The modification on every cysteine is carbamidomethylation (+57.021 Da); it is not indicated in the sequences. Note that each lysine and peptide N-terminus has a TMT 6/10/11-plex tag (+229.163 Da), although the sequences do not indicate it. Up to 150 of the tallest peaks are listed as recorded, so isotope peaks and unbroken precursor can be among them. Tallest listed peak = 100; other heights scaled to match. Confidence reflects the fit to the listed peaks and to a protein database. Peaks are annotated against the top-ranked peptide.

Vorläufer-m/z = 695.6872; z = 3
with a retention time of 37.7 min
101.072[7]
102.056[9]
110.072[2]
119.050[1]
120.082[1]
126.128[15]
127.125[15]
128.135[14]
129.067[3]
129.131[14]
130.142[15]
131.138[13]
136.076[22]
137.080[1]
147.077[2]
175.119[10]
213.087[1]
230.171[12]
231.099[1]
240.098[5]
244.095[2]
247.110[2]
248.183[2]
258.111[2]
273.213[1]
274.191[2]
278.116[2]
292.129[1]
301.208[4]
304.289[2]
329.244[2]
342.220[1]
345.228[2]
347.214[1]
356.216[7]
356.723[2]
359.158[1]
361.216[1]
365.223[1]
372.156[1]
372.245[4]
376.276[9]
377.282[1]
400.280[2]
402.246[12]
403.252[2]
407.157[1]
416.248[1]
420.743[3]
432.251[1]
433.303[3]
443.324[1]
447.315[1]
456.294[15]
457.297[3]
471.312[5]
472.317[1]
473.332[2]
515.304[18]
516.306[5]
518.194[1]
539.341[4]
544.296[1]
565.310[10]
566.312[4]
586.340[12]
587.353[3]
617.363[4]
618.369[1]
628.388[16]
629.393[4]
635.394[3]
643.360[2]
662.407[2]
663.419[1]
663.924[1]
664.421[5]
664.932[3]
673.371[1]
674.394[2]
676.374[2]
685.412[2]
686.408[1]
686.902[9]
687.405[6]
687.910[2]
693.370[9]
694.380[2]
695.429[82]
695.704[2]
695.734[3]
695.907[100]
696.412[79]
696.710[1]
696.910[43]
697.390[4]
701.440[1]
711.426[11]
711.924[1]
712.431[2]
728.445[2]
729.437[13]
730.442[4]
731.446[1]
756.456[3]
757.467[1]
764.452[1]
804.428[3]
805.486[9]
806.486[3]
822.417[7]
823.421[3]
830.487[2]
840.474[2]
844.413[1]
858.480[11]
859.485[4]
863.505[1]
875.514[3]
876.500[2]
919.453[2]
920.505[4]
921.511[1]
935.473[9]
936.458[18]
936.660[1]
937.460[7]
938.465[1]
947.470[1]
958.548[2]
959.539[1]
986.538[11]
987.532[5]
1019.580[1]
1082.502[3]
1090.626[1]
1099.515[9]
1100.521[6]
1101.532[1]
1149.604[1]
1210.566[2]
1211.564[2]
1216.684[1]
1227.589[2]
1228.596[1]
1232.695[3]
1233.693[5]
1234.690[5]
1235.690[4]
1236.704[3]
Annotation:
y1 +R: 175.119
y2 +V: 274.191
y3 +A: 345.228
y4 +G: 402.246
y5 +Y: 565.310
y6 +Q: 693.370
y7 +E: 822.417
y8 +N: 936.458
y9 +Y: 1099.515
y10 +Q: 1227.589
b1 +V: 329.244
b2 +A: 400.280
b3 +D: 515.304
b4 +L: 628.388
b5 +T: 729.437
b6 +E: 858.480
b7 +Q: 986.538
b8 +Y: 1149.604
y9-NH3: 1082.502
y10-NH3: 1210.566
b5-H2O: 711.426
b6-H2O: 840.474
a5: 701.440
a6: 830.487
a7: 958.548
GA internal: 129.067
TE-H2O internal: 213.087
TE internal: 231.099
EQ-H2O internal: 240.098
NE internal: 244.095
EQ internal: 258.111
YN internal: 278.116
QY internal: 292.129
TEQ internal: 359.158
NEQ internal: 372.156
YNE internal: 407.157
immonium Q: 101.072
immonium E: 102.056
immonium Y: 136.076
tag ion: 230.171
reporter ion: 126.128
reporter ion: 127.125
reporter ion: 128.135
reporter ion: 129.131
reporter ion: 130.142
reporter ion: 131.138
immonium Y M+1: 137.080
y4 M+1: 403.252
b3 M+1: 516.306
y5 M+1: 566.312
b4 M+1: 629.393
y6 M+1: 694.380
b5-H2O M+1: 712.431
b5 M+1: 730.442
b5 M+2: 731.446
y7 M+1: 823.421
b6 M+1: 859.485
y8 M+1: 937.460
y8 M+2: 938.465
y9 M+1: 1100.521
y9 M+2: 1101.532
y10-NH3 M+1: 1211.564
y10 M+1: 1228.596
What it could be:
1) VADLTEQYNEQYGAVR (high)
Molecular formula: C88[13C]4H142N23[15N]O31; Theoretical neutral mass: 2084.0377 Da; Precursor mass error: +1.0 ppm; Intensity explained: 42%; Measured neutral mass: 2084.040 Da; Residues whose order the peaks leave open: none

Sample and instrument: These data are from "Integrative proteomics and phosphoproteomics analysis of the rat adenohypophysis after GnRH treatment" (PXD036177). The specimen is from Rattus norvegicus. Conditions of this sample: material: adenohypophysis; multiplexed conditions: negative control and GnRH (gonadorelin) treated. The digestion used trypsin. Instrument = Q Exactive HF; fragmentation = HCD.